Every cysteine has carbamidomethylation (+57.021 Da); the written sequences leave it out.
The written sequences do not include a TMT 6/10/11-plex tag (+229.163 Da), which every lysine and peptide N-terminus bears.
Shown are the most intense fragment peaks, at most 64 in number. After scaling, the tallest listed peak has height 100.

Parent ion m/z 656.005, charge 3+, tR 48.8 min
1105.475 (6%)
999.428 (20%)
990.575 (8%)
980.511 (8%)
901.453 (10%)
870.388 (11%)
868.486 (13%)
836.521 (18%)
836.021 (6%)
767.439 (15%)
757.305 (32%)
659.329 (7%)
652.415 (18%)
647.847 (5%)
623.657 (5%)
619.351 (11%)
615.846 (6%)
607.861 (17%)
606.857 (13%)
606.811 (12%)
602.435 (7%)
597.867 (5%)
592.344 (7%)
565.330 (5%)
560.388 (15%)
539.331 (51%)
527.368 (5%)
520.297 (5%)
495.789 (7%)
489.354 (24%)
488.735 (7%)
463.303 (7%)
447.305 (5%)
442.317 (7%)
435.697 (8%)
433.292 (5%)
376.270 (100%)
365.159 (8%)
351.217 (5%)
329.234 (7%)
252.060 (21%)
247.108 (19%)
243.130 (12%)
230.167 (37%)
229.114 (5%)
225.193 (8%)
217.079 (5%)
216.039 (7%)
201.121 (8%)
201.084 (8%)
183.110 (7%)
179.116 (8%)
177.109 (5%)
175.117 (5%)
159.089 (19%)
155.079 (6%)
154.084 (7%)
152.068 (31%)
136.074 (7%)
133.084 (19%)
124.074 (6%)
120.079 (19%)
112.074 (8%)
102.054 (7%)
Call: M(ox)S(ph)NVLEVTDLYK (confidence 99%)
Chemical formula: C78[13C]8H143N16[15N]2O29PS
Calculated monoisotopic mass: 1964.9936 Da
Matched intensity: 40%
Cleavages seen: 8 of 11
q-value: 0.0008
Taxon: Clostridium acetobutylicum
Neutral mass: 1964.993 Da
Residues the ladder does not order: M1-V4
Marked peaks:
imm(E)	102.054
imm(Y)	136.074
tag ion	230.167
y1	376.270
y2	539.331
y3	652.415
b4-H3PO4	659.329
b4	757.305
y4	767.439
y5	868.486
b5	870.388
b6-H3PO4	901.453
b6	999.428

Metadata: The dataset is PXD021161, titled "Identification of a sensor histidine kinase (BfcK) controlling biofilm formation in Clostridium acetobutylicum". The specimen is from Clostridium acetobutylicum. The digest was prepared with trypsin. These are HCD spectra acquired on Q Exactive.